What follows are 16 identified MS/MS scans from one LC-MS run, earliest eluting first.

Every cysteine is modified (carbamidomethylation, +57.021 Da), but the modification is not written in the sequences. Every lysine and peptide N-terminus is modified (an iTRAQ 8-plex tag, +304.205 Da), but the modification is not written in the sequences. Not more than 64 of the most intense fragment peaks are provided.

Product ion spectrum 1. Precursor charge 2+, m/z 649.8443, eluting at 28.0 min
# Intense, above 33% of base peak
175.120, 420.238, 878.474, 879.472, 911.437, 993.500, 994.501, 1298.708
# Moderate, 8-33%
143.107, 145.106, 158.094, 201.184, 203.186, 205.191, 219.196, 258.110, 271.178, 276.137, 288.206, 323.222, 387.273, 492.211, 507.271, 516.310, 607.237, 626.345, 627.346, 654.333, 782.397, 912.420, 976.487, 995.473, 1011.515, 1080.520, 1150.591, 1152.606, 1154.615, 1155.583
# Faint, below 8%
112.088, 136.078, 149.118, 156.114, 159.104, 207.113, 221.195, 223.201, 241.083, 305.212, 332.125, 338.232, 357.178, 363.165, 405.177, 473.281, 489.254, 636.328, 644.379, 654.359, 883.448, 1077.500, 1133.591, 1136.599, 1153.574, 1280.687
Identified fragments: {"immonium R-NH3": 112.088, "immonium Y": 136.078, "y1-NH3": 158.094, "y1": 175.120, "whole tag": 305.212, "y3": 387.273, "b1": 420.238, "y4": 516.310, "a3": 626.345, "y5-H2O": 627.346, "b3-H2O": 636.328, "b3": 654.333, "y7": 879.472, "b5": 912.420}
Ranking:
1. DAYEEIVR | 0.95
Modified residues: only the fixed ones
Calculated mass: 1297.6821 Da
Precursor error: -6.2 ppm
Measured neutral mass: 1297.674 Da

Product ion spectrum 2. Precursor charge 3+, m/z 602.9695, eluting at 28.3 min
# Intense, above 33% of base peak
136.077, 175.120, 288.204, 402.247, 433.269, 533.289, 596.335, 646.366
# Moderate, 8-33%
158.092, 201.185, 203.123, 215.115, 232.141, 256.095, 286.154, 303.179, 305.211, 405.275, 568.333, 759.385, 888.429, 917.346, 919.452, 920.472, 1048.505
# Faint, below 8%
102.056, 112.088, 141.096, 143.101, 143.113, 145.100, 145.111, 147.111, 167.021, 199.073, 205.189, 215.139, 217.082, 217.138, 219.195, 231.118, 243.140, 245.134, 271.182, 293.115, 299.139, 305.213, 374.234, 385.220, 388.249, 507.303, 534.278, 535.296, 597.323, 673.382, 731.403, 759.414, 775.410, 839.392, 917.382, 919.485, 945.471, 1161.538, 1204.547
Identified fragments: {"immonium E": 102.056, "immonium R-NH3": 112.088, "immonium Y": 136.077, "y1-NH3": 158.092, "y1": 175.120, "internal-SE-H2O": 199.073, "internal-MV-CO": 203.123, "y2-NH3": 215.115, "internal-SE": 217.082, "internal-IM-CO": 217.138, "internal-MV": 231.118, "y2": 232.141, "internal-IM": 245.134, "y3-NH3": 286.154, "internal-YE": 293.115, "y3": 303.179, "whole tag": 305.213, "y4-NH3": 385.220, "y4": 402.247, "a1": 405.275, "b1": 433.269, "y5": 533.289, "a2": 568.333, "b2": 596.335, "y6": 646.366, "a3": 731.403, "b3": 759.385, "y7": 775.410, "b4": 888.429, "y9": 919.452, "b5": 945.471, "y10": 1048.505, "b7": 1161.538}
Ranking:
1. QYYEGSEIMVAGR | 0.99
Modified residues: only the fixed ones
Calculated mass: 1805.8925 Da
Precursor error: -3.2 ppm
Measured neutral mass: 1805.887 Da

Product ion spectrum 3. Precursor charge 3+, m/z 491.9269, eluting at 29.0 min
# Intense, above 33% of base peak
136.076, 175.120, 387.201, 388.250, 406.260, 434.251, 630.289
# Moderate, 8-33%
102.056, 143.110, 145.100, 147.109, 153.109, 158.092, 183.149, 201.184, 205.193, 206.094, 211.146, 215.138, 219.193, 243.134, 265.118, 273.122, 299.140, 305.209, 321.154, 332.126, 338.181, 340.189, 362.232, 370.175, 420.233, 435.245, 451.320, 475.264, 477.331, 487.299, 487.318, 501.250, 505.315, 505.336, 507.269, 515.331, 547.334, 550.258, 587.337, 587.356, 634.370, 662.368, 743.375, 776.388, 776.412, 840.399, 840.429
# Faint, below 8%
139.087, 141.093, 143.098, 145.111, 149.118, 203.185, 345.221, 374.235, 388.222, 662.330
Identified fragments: {"immonium E": 102.056, "immonium Y": 136.076, "y1-NH3": 158.092, "y1": 175.120, "y2-NH3": 321.154, "y2": 338.181, "internal-EPL": 340.189, "b1": 406.260, "a2": 477.331, "b2-H2O": 487.318, "y3": 501.250, "b2": 505.336, "y4": 630.289, "b3": 634.370, "y5": 743.375, "y6": 840.429}
Ranking:
1. TVEPLEYYR | 0.90
Modified residues: only the fixed ones
Calculated mass: 1472.7818 Da
Precursor error: -15.5 ppm
Measured neutral mass: 1472.759 Da

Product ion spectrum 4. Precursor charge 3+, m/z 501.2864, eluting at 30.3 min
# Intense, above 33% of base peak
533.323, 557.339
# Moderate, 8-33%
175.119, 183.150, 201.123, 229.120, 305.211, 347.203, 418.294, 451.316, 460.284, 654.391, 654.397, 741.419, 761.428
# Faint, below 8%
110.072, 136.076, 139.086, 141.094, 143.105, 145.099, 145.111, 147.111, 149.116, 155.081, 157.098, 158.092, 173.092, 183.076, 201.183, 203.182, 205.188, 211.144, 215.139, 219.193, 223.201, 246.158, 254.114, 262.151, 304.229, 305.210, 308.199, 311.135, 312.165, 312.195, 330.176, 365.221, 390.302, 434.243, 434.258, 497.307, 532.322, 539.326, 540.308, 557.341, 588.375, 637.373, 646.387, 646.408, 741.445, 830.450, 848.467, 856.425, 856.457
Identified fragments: {"internal-TA-H2O": 155.081, "y1-NH3": 158.092, "internal-TA": 173.092, "y1": 175.119, "internal-PI-CO": 183.150, "internal-DI-CO": 201.123, "internal-PI": 211.144, "internal-IT": 215.139, "internal-DI": 229.120, "y2": 246.158, "whole tag": 305.211, "internal-PPI": 308.199, "y3-NH3": 330.176, "y3": 347.203, "a1": 390.302, "b1": 418.294, "y4": 460.284, "b2": 533.323, "y5-H2O": 539.326, "y5-NH3": 540.308, "y5": 557.341, "y6-NH3": 637.373, "b3": 646.408, "y6": 654.391, "y7": 741.419, "b4": 761.428, "b5-H2O": 830.450, "b5": 848.467, "y8": 856.457}
Ranking:
1. LDIDSPPITAR | 0.99
Modified residues: only the fixed ones
Calculated mass: 1500.8455 Da
Precursor error: -5.4 ppm
Measured neutral mass: 1500.837 Da

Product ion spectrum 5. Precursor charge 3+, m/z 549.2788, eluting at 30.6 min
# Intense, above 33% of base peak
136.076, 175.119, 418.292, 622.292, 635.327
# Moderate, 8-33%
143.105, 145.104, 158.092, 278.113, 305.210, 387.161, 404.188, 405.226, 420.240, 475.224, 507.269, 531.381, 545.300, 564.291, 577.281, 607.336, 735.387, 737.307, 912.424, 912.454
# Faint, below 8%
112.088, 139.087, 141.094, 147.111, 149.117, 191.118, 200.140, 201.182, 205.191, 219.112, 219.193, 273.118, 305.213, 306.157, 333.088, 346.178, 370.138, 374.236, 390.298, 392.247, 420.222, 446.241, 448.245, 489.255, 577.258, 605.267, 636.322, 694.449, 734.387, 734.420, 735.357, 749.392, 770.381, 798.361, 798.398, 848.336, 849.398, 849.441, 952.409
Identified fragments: {"immonium R-NH3": 112.088, "immonium Y": 136.076, "y1-NH3": 158.092, "y1": 175.119, "whole tag": 305.213, "y2": 306.157, "internal-CGD": 333.088, "a1": 390.298, "y3": 405.226, "b1": 418.292, "b2": 531.381, "y5": 577.281, "b3": 694.449, "y6": 737.307, "y7-NH3": 848.336, "y8": 952.409}
Ranking:
1. ILYSQCGDVMR | 0.99
Modified residues: only the fixed ones
Calculated mass: 1644.8271 Da
Precursor error: -7.6 ppm
Measured neutral mass: 1644.815 Da

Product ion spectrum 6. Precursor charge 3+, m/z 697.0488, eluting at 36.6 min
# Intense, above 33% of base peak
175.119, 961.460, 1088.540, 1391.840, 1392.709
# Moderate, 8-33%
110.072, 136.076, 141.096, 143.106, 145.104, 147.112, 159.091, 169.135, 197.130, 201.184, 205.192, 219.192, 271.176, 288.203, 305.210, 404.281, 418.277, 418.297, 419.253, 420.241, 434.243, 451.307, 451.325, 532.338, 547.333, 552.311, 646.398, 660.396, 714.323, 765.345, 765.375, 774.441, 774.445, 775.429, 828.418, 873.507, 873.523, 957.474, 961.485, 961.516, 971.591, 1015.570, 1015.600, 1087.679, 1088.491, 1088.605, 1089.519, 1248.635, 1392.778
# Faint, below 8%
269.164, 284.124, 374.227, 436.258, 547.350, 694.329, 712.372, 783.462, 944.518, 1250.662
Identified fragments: {"y1": 175.119, "whole tag": 305.210, "b1": 418.297, "b2": 532.338, "b3": 660.396, "y6": 694.329, "y7": 765.345, "b4": 774.441, "b5": 873.507, "y9": 961.485, "b7": 1015.570}
Ranking:
1. INQNVAALPVASSVMDR | 0.99
Modified residues: only the fixed ones
Calculated mass: 2088.1304 Da
Precursor error: -2.8 ppm
Measured neutral mass: 2088.125 Da

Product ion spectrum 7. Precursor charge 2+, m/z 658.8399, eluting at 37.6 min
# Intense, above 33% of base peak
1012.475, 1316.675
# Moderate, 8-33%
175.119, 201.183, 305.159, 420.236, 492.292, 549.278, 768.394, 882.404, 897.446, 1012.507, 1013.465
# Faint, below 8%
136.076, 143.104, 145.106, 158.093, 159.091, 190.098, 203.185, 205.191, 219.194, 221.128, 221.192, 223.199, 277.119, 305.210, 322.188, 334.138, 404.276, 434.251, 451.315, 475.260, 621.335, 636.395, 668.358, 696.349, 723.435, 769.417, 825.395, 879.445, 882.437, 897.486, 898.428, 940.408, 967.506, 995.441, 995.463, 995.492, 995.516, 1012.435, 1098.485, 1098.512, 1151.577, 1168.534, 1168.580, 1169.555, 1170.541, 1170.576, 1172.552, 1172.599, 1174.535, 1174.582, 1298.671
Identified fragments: {"y1-NH3": 158.093, "y1": 175.119, "y2-NH3": 305.159, "whole tag": 305.210, "y2": 322.188, "internal-FEG": 334.138, "b1": 420.236, "y4-NH3": 475.260, "y4": 492.292, "b2": 549.278, "y5": 621.335, "a3": 668.358, "b3": 696.349, "y6": 768.394, "b4": 825.395, "y7-H2O": 879.445, "b5": 882.404, "y7": 897.446, "a6": 967.506, "b6": 995.492, "p": 1316.675}
Ranking:
1. DEFEGLFR | 0.99
Modified residues: only the fixed ones
Calculated mass: 1315.6715 Da
Precursor error: -4.8 ppm
Measured neutral mass: 1315.665 Da

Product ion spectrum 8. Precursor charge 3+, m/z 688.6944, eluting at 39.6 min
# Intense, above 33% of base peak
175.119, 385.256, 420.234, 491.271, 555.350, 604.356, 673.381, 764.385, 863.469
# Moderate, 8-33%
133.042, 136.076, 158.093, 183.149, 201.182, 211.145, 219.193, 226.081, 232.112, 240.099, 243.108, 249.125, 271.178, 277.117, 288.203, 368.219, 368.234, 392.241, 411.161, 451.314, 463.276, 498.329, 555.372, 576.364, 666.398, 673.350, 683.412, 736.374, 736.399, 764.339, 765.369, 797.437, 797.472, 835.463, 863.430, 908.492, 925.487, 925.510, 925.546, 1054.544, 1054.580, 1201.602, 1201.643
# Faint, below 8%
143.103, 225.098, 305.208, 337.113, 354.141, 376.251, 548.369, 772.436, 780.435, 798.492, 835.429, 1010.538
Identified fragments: {"immonium C(cam)": 133.042, "y1-NH3": 158.093, "y1": 175.119, "internal-LP-CO": 183.149, "internal-LP": 211.145, "internal-QN": 243.108, "internal-FE-CO": 249.125, "y2-NH3": 271.178, "internal-FE": 277.117, "y2": 288.203, "y3-NH3": 368.234, "y3": 385.256, "a1": 392.241, "b1": 420.234, "a2": 463.276, "b2": 491.271, "y5": 555.372, "a3": 576.364, "b3": 604.356, "y6-NH3": 666.398, "y6": 683.412, "a4": 736.399, "b4": 764.385, "y7-NH3": 780.435, "y7": 797.472, "a5": 835.463, "b5": 863.469, "y8-NH3": 908.492, "y8": 925.510, "b6": 1010.538, "y9": 1054.580, "y10": 1201.643}
Ranking:
1. DAICVFEQNQGLPLR | 0.99
Modified residues: only the fixed ones
Calculated mass: 2063.0777 Da
Precursor error: -7.9 ppm
Measured neutral mass: 2063.061 Da

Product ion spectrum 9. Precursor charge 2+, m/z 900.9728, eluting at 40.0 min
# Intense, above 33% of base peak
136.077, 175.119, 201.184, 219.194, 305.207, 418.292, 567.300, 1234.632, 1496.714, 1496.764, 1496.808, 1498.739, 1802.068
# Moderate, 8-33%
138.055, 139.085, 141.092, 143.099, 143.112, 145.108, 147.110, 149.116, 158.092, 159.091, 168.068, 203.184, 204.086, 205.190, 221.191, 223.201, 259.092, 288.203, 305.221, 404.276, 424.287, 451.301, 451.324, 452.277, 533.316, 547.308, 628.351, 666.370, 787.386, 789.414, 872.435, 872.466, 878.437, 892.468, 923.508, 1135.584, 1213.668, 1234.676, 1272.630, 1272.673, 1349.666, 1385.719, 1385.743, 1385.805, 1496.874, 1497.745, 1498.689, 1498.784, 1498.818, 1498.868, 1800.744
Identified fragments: {"y1-NH3": 158.092, "y1": 175.119, "y2": 288.203, "a1": 424.287, "b1": 452.277, "y4": 547.308, "b2": 567.300, "b3": 666.370, "y7": 878.437, "p-NH3^2": 892.468, "b6": 923.508, "y10": 1135.584, "y11": 1234.632, "y12": 1349.666, "b11-NH3": 1496.714}
Ranking:
1. FDVSGLTTEQMLR | 0.99
Modified residues: only the fixed ones
Calculated mass: 1799.9394 Da
Precursor error: -4.7 ppm
Measured neutral mass: 1799.931 Da

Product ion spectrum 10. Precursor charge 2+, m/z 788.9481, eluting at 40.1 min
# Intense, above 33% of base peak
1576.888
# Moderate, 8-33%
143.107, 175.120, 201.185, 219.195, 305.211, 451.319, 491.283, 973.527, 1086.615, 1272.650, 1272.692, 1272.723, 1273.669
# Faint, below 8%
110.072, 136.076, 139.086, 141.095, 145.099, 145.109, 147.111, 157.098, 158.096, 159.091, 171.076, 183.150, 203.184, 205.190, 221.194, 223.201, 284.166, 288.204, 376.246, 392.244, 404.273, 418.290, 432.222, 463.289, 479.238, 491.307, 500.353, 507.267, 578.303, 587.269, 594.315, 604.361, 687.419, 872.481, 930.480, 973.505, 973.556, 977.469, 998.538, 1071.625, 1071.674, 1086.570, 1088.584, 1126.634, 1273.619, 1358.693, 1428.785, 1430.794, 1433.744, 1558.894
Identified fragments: {"immonium W": 159.091, "y1": 175.120, "y2": 288.204, "whole tag": 305.211, "a1": 463.289, "b1": 491.283, "y4": 500.353, "b3-H2O": 687.419, "y8": 872.481, "y9": 973.527, "y10": 1086.615, "p": 1576.888}
Ranking:
1. WITGEGEIVLR | 0.99
Modified residues: only the fixed ones
Calculated mass: 1575.8927 Da
Precursor error: -7.0 ppm
Measured neutral mass: 1575.882 Da

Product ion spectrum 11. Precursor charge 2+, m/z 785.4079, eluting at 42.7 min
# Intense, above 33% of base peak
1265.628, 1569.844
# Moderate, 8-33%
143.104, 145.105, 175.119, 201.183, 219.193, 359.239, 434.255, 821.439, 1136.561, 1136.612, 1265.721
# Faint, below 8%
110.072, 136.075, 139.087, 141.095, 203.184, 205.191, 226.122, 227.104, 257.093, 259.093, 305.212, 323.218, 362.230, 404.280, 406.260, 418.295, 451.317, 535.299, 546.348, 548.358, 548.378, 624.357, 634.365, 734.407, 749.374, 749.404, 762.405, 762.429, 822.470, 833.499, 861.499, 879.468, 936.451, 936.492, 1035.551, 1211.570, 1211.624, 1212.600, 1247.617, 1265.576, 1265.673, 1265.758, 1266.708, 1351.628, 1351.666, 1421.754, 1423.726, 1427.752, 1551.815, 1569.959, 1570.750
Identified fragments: {"y1": 175.119, "whole tag": 305.212, "a1": 406.260, "b1": 434.255, "b4": 734.407, "y7": 749.374, "b5": 821.439, "b7": 1035.551, "y11": 1136.561}
Ranking:
1. ERSGSVDTTSAR | 0.90
Modified residues: only the fixed ones
Calculated mass: 1568.8061 Da
Precursor error: -3.1 ppm
Measured neutral mass: 1568.801 Da

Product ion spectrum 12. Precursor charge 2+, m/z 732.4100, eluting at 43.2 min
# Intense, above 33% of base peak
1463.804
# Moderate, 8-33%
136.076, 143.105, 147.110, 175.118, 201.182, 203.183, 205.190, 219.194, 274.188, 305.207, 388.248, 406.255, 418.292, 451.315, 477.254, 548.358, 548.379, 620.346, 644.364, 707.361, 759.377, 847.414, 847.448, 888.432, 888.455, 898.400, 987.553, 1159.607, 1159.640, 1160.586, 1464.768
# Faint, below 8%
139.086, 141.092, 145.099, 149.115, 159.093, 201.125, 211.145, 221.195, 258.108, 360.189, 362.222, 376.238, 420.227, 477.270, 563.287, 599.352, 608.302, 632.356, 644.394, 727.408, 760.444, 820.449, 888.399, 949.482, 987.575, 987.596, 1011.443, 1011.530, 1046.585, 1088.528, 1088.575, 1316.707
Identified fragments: {"y1": 175.118, "b2": 477.254, "b3": 608.302, "y5": 644.364, "b4": 707.361, "b5": 820.449, "y8": 987.575, "p": 1463.804}
Ranking:
1. GDMVLQVLER | 0.90
Modified residues: only the fixed ones
Calculated mass: 1462.8121 Da
Precursor error: -4.5 ppm
Measured neutral mass: 1462.805 Da

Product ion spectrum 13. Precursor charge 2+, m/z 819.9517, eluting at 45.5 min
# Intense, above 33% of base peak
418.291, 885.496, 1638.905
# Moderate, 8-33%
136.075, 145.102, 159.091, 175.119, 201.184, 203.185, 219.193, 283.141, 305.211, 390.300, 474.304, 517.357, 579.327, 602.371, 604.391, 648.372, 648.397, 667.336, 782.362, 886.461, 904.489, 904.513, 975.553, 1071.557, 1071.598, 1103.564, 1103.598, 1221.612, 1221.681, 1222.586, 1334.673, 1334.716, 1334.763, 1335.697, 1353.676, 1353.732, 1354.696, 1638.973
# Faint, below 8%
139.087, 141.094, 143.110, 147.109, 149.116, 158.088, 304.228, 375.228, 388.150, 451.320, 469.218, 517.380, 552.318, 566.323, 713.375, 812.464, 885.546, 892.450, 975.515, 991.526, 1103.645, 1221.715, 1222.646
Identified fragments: {"y1": 175.119, "whole tag": 305.211, "a1": 390.300, "b1": 418.291, "y8": 892.450, "b6": 991.526, "y11": 1221.612, "p": 1638.905}
Ranking:
1. ISEIEDAAFLAR | 0.90
Modified residues: only the fixed ones
Calculated mass: 1637.8931 Da
Precursor error: -2.6 ppm
Measured neutral mass: 1637.889 Da

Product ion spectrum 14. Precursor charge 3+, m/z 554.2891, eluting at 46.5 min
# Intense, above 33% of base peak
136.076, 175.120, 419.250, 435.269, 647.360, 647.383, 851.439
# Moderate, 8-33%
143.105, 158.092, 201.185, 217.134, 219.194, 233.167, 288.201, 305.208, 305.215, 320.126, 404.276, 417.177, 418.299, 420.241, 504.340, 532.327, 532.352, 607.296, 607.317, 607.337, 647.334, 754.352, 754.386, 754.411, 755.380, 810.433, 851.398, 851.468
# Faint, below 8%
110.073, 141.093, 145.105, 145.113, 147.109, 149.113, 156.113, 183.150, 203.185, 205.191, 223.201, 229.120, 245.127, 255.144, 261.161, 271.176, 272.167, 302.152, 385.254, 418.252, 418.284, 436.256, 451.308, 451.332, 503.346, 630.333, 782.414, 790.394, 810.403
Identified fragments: {"immonium Y": 136.076, "y1-NH3": 158.092, "y1": 175.120, "internal-PF-CO": 217.134, "internal-PF": 245.127, "y2-NH3": 271.176, "y2": 288.201, "internal-PFGD": 417.177, "b1": 419.250, "y3": 435.269, "a2": 504.340, "y5": 607.317, "b3-NH3": 630.333, "b3": 647.360, "y6": 754.386, "b4": 810.433, "y7": 851.439}
Ranking:
1. NLDYPFGDFLR | 0.99
Modified residues: only the fixed ones
Calculated mass: 1659.8564 Da
Precursor error: -6.5 ppm
Measured neutral mass: 1659.845 Da

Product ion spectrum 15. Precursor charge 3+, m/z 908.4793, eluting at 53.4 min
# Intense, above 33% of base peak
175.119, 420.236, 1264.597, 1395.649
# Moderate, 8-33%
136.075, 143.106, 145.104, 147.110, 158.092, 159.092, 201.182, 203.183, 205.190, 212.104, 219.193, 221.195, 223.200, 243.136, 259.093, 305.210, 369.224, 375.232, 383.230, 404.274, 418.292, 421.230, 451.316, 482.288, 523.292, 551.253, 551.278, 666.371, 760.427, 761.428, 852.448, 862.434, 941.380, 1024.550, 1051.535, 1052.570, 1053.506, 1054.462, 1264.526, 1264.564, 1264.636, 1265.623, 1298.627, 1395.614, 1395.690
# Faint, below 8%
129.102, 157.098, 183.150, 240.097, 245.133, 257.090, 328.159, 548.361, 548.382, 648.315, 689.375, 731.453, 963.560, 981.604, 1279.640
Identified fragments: {"y1-NH3": 158.092, "immonium W": 159.092, "y1": 175.119, "whole tag": 305.210, "b1": 404.274, "b3": 666.371, "y6": 689.375, "y7": 760.427, "b4": 852.448, "b8": 1279.640}
Ranking:
1. VFDWIEANLSEQQVASNTLVR | 0.90
Modified residues: only the fixed ones
Calculated mass: 2722.4233 Da
Precursor error: -2.7 ppm
Measured neutral mass: 2722.416 Da

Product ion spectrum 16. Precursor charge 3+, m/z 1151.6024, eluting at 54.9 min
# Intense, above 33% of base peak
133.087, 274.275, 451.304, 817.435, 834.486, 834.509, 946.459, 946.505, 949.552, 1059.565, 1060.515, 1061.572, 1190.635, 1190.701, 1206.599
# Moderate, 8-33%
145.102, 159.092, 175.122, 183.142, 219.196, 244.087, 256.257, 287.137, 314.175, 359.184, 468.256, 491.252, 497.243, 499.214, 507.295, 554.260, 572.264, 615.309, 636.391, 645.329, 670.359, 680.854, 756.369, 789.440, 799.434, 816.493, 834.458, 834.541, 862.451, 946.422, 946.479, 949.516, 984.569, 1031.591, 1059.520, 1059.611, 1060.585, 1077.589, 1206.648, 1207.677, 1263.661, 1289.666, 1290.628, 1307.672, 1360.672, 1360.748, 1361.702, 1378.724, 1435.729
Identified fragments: {"internal-EIFT": 491.252, "y3": 636.391, "b3": 670.359, "a4": 789.440, "b4-H2O": 799.434, "y5-H2O": 816.493, "b4": 817.435, "y5": 834.509, "b5": 946.479, "y6": 949.516, "b6": 1059.565, "y7": 1077.589, "b7": 1206.648, "b8-H2O": 1289.666, "b8": 1307.672, "b9": 1378.724, "b10": 1435.729}
Ranking:
1. TTYFEIFTAGAGTGEVDVVIQDPTGQK | 0.90
Modified residues: only the fixed ones
Calculated mass: 3451.7972 Da
Precursor error: -3.4 ppm
Measured neutral mass: 3451.785 Da

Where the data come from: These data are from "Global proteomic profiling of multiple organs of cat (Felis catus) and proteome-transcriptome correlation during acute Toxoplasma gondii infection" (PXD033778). Organism of origin: Felis catus. Recorded for this sample: time: 7 days post-infection. Proteolysis was carried out with trypsin. Instrument of acquisition: TripleTOF 5600.